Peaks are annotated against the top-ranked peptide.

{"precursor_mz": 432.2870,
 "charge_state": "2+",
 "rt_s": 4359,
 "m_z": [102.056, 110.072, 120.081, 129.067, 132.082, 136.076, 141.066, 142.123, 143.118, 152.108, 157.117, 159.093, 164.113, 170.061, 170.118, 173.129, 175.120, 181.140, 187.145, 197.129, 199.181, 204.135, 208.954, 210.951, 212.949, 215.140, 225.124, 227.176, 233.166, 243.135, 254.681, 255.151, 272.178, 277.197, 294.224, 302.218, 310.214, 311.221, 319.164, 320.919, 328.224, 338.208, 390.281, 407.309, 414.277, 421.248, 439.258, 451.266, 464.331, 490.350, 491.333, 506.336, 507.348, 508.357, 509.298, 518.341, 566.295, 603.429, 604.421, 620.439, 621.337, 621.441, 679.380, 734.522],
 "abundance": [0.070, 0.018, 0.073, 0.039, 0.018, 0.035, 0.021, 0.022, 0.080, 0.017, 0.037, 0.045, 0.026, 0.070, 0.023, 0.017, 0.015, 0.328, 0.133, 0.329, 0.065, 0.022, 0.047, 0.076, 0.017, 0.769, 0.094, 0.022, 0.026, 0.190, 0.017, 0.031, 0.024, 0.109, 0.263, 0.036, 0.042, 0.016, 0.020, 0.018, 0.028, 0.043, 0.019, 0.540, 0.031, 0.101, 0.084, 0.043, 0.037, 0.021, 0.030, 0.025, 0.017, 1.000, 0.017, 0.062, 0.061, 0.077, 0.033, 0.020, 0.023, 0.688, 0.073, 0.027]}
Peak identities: 181.14 y1 +R[Label:13C(6)], 294.22 y2 +I, 407.31 y3 +L, 508.36 y4 +T, 254.68 y4 2+, 621.44 y5 +L, 311.22 y5 2+, 734.52 y6 +L, 243.14 b2 +EL, 164.11 y1-NH3, 277.20 y2-NH3, 390.28 y3-NH3, 490.35 y4-H2O, 491.33 y4-NH3, 603.43 y5-H2O, 302.22 y5-H2O 2+, 225.12 b2-H2O, 338.21 b3-H2O, 439.26 b4-H2O, 102.06 a1, 215.14 a2, 328.22 a3, 199.18 LL-CO internal, 227.18 LL internal
Leading candidate: ELLTLIR[Label:13C(6)] (prob. 0.50); ELLTIIR[Label:13C(6)] (prob. 0.50)
Leucine and isoleucine cannot be told apart here.
Precursor neutral mass: 862.559 Da

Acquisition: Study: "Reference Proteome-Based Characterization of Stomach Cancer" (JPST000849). The material is from Homo sapiens. Quantitative proteomic characterization of stomach (gastric) cancer cell lines using a SILAC-labelled reference proteome as an internal standard. Several gastric cancer cell lines (SNU-1, SNU-5, SNU-16, MKN-45, MKN-74) were analysed with replicates and peptide fractionation. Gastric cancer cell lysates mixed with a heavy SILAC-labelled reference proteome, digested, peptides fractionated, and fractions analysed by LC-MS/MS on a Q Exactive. Conditions of this sample: strain: SNU-16; material: cells; health: stomach cancer; fraction: fraction 6. Digestion protease: trypsin. MS/MS on Q Exactive, fragmentation by HCD.